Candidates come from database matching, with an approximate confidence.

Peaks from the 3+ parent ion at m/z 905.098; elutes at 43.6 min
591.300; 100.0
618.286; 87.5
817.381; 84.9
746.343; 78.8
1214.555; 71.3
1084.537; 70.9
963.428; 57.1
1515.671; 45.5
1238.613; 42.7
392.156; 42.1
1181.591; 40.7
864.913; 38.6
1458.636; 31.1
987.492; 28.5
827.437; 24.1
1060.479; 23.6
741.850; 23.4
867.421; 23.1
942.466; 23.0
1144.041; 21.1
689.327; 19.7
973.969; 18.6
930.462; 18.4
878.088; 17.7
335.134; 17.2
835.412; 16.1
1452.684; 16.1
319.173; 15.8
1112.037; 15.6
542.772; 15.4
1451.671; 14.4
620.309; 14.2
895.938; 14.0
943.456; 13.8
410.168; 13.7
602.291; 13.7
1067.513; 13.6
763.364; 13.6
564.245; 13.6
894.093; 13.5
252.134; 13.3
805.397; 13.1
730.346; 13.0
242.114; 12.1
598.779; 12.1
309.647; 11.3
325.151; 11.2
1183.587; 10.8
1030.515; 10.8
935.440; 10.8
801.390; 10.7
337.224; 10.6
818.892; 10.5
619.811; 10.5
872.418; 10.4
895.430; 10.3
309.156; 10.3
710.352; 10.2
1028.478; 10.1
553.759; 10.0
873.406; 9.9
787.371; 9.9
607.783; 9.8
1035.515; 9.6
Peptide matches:
1) QGPGGPSGERGPP(ox)GPMGPPGLAGAP(ox)GESGR	very weak
2) QGPGGPSGERGPPGP(ox)MGPPGLAGAP(ox)GESGR	very weak
3) QGPGGPSGERGPPGPM(ox)GPPGLAGAP(ox)GESGR	very weak
These differ only in where the modification sits.
Observed mass: 2712.272 Da
Identified fragments under the best match: 591.300 -> y13++, 618.286 -> y6, 817.381 -> y9, 746.343 -> y8, 1084.537 -> y12, 963.428 -> b11-NH3, 1515.671 -> b17-NH3, 1238.613 -> y14, 1181.591 -> y13, 1458.636 -> b16-NH3, 987.492 -> y11, 1060.479 -> b12-NH3, 867.421 -> y19++, 689.327 -> y7, 973.969 -> y21++, 930.462 -> y10, 319.173 -> y3, 542.772 -> y12++, 620.309 -> y14++ isotope, 895.938 -> y20++, 1067.513 -> y12-NH3, 564.245 -> b7-NH3, 252.134 -> int GPP, 242.114 -> int GPS, 309.647 -> y6++, 325.151 -> int GPP(ox)G, 818.892 -> y18++, 619.811 -> y14++, 309.156 -> int PGGP

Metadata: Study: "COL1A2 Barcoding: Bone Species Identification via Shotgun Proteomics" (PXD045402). Recorded for this sample: material: bone; organism: Xiphias gladius (swordfish); extract: EDTA-decalcified, heat-gelatinized collagen, trypsin digest. Digestion of the proteins employed trypsin. Fragmentation by HCD; spectra measured on Q Exactive.